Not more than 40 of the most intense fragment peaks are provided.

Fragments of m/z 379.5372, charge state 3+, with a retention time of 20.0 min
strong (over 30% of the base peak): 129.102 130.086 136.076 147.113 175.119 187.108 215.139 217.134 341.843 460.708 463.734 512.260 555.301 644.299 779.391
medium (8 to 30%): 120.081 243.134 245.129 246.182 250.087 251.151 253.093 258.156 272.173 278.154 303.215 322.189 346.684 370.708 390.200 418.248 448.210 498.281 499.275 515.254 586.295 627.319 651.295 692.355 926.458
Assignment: no peptide assigned

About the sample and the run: The sample was sourced from Bombyx mori. The sample: material: whole animal; time: pupa, day 3 post-pupation; stage: pupa. Cleavage enzyme: trypsin. Instrument = Orbitrap Exploris 480; fragmentation = HCD.